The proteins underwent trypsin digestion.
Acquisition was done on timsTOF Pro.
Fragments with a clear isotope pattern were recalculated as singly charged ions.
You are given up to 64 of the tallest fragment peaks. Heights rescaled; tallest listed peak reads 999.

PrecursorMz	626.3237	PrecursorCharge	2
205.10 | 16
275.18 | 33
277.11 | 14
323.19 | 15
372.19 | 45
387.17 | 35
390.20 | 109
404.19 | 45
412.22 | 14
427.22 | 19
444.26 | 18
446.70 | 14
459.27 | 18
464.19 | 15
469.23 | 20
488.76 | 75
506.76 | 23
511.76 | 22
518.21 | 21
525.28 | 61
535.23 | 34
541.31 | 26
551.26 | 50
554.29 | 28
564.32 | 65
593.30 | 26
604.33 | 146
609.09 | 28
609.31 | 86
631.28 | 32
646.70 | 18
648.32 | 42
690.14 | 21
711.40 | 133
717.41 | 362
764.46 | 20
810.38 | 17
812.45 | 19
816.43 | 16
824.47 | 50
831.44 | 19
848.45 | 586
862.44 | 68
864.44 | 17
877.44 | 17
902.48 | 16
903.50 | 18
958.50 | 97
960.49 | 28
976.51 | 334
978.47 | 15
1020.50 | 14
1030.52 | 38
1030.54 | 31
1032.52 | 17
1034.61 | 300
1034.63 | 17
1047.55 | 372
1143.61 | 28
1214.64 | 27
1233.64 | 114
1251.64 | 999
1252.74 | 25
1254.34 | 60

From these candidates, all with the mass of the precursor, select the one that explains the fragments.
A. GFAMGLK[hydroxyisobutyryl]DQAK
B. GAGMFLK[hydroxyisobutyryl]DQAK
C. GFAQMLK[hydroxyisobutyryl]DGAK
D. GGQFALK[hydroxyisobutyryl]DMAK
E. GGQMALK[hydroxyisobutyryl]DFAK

The answer is C.

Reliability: 90%
Fragment assignments:
mz,ion
205.10,b2
275.18,y3
372.19,y4-H2O
387.17,b4-NH3
390.20,y4
404.19,b4
488.76,y8++
518.21,b5-NH3
535.23,b5
604.33,y5
648.32,b6
717.41,y6
848.45,y7
862.44,b7
958.50,y8-H2O
976.51,y8
1030.52,y9-NH3
1047.55,y9
1251.64,precursor